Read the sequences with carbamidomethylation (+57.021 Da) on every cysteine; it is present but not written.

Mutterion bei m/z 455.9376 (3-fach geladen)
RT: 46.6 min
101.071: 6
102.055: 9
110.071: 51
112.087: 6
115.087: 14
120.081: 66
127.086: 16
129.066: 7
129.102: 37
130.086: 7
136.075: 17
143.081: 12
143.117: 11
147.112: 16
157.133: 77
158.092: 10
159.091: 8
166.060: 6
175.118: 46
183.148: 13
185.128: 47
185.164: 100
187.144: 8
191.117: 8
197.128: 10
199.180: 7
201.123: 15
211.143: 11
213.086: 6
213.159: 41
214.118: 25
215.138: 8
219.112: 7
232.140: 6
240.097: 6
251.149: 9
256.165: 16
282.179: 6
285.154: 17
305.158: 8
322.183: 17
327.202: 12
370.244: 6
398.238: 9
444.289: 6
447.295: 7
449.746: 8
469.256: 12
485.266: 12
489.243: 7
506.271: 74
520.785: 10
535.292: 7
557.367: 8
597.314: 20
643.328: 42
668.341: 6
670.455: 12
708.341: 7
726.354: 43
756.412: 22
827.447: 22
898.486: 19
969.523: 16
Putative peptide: LVLAAAALHPSFR
Chance of being right: 99%
Not ruled out: nothing close
Mods: none
Elemental formula: C64H104N18O15
Theoretical neutral mass: 1364.7929 Da
Error: -1.4 ppm
Matched intensity: 67%
Backbone bonds with an ion: 10 of 12
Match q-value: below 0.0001
Protein: Histone-lysine N-methyltransferase, H3 lysine-79 specific (PTTT1_LOCUS51348, A0A8J9TZ12)
Location: 179-191
Protein's organism: Phaeodactylum tricornutum
Peaks accounted for: 175.12: y1, 322.18: y2, 506.27: y4, 643.33: y5, 756.41: y6, 827.45: y7, 898.49: y8, 449.75: y8^2, 969.52: y9, 485.27: y9^2, 520.79: y10^2, 213.16: b2, 158.09: y1-NH3, 305.16: y2-NH3, 489.24: y4-NH3, 185.16: a2, 115.09: internal AA-CO, 143.08: internal AA, 157.13: internal LA-CO, 185.13: internal LA, 214.12: internal AAA, 251.15: internal LH, 256.17: internal LAA, 285.15: internal AAAA, 327.20: internal LAAA, 110.07: imm H, 112.09: imm R-NH3, 120.08: imm F

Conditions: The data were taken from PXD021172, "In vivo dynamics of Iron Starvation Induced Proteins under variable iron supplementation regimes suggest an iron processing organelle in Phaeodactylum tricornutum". Sampled organism(s): Phaeodactylum tricornutum. Sample details: material: cells. Peptides were produced with trypsin as the protease. The peptides were measured on Q Exactive Plus.